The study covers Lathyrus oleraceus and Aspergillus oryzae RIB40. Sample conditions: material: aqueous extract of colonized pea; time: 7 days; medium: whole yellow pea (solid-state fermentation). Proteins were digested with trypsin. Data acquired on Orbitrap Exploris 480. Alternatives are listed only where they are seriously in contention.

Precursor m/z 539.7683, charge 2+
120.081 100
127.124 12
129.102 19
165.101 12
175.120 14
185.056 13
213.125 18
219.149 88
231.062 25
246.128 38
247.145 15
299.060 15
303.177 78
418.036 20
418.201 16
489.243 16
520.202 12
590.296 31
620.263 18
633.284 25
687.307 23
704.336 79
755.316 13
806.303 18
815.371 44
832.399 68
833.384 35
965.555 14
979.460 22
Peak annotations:
  175.120 y1
  303.177 y2
  418.201 y3
  704.336 y6
  832.399 y7
  979.460 y8
  247.145 b2
  489.243 b4
  590.296 b5
  687.307 y6-NH3
  815.371 y7-NH3
  219.149 a2
  120.081 F immonium
Interpretation: VFQNTADQR
Est. probability: 99%
PTMs: none; Elemental formula: C45H71N15O16; Explained intensity: 66%; Backbone bonds with an ion: 8 of 8; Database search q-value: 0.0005; From protein: DNA, SC005 (AO090005000502, Q2USA8); Measured neutral mass: 1077.522 Da; Cleavage: one end was not made by the enzyme